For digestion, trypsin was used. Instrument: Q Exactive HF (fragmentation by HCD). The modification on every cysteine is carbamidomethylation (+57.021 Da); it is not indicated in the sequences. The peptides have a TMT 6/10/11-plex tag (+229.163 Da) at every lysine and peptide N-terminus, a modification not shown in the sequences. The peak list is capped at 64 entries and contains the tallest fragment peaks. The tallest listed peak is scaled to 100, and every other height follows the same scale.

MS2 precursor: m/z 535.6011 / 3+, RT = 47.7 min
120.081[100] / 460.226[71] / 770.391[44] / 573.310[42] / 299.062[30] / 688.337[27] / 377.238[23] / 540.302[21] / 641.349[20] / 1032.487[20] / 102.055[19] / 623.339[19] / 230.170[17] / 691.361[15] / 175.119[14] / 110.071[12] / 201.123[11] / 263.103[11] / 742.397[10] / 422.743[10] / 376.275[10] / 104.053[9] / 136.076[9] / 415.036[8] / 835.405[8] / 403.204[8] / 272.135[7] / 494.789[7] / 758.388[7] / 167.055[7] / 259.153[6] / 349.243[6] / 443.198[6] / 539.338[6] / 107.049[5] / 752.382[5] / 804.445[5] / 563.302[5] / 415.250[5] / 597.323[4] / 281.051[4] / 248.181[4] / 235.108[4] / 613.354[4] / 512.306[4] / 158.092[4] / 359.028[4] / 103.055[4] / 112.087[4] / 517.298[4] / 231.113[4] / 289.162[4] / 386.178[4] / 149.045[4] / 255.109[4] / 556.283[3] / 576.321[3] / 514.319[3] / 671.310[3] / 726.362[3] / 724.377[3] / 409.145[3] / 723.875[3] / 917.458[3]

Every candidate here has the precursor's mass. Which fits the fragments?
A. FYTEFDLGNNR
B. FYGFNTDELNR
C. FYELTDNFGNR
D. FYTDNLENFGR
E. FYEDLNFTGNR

Answer: A

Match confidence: 99%
Peak labels: y1 (175.119); y2 (289.162); y3 (403.204); y4 (460.226); y5 (573.310); y6 (688.337); y7 (835.405); b1 (377.238); b2 (540.302); b3 (641.349); b4 (770.391); b5 (917.458); b6 (1032.487); y1-NH3 (158.092); y2-NH3 (272.135); y3-NH3 (386.178); y4-NH3 (443.198); y5-NH3 (556.283); y6-NH3 (671.310); b3-H2O (623.339); b4-H2O (752.382); a1 (349.243); a2 (512.306); a3 (613.354); a4 (742.397); int(FD-CO) (235.108); int(FD) (263.103); immonium E (102.055); immonium R-NH3 (112.087); immonium F (120.081); immonium Y (136.076); tag ion (230.170)